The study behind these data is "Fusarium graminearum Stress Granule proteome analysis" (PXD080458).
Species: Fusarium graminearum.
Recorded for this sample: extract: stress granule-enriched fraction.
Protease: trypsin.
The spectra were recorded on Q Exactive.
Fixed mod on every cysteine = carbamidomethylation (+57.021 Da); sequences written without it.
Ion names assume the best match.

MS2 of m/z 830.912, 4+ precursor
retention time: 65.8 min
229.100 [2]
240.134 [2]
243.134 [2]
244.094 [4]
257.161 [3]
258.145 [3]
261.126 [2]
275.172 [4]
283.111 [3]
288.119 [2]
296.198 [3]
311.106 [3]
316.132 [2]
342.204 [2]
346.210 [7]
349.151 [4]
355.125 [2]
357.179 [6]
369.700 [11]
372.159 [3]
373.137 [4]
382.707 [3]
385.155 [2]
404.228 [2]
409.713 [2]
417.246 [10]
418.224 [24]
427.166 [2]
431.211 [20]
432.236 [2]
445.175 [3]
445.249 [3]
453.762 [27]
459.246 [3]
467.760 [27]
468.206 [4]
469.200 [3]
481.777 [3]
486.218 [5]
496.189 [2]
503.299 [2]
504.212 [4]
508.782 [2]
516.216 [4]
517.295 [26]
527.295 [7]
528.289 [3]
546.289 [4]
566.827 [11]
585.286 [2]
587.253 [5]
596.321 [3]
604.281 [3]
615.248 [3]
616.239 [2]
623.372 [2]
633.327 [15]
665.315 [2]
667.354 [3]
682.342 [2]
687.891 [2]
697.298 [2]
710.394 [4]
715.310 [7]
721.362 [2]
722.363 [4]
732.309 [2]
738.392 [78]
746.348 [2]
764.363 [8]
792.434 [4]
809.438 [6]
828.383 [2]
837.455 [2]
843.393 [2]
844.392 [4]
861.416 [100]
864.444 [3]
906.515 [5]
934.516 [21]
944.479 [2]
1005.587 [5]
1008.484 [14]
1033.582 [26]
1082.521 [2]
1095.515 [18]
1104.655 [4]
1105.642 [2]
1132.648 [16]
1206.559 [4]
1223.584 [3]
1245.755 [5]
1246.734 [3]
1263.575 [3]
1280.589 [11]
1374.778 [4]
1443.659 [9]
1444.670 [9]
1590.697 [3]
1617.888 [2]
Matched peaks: y2 at 275.172 | y3 at 346.210 | y4 at 417.246 | y5 at 546.289 | y6 at 633.327 | y7 at 764.363 | y8 at 861.416 | y8^2 at 431.211 | y9 at 1008.484 | y10 at 1095.515 | y11 at 1223.584 | y12 at 1280.589 | y13 at 1443.659 | y14 at 1590.697 | b5 at 527.295 | b7 at 738.392 | b7^2 at 369.700 | b8^2 at 418.224 | b9 at 934.516 | b9^2 at 467.760 | b10 at 1033.582 | b10^2 at 517.295 | b11 at 1132.648 | b11^2 at 566.827 | b12^2 at 623.372 | b13 at 1374.778 | b13^2 at 687.891 | b15^2 at 809.438 | y2-H2O at 257.161 | y2-NH3 at 258.145 | y7-H2O at 746.348 | y8-NH3 at 844.392 | y11-NH3 at 1206.559 | y12-NH3 at 1263.575 | b7-NH3 at 721.362 | b8-NH3^2 at 409.713 | b9-NH3^2 at 459.246 | b10-NH3^2 at 508.782 | a7 at 710.394 | a9 at 906.515 | a10 at 1005.587 | a11 at 1104.655 | int PM at 229.100 | int LE at 243.134 | int EN at 244.094 | int LM[Oxidation] at 261.126 | int M[Oxidation]Y-CO at 283.111 | int SEA at 288.119 | int PVV at 296.198 | int M[Oxidation]Y at 311.106 | int PMS at 316.132 | int VLE at 342.204 | int YGQ at 349.151 | int ENE-H2O at 355.125 | int LEN at 357.179 | int ENE at 373.137 | int PMSE at 445.175 | int LENE at 486.218 | int M[Oxidation]YGQ at 496.189 | int NELM[Oxidation] at 504.212 | int PMSEA at 516.216 | int PMSEAA at 587.253 | y13 isotope at 1444.670
Peptide: AAIRDPNPVVVLENELM[Oxidation]YGQSFPMSEAAQK [0.99]
Chemical formula: C145H230N38O47S2
Calculated monoisotopic mass: 3319.6217 Da
Matched intensity: 83%
Precursor neutral mass: 3319.619 Da
Stretches of unproven order: A1-D5, P6-N7, N14-E15, Q29-K30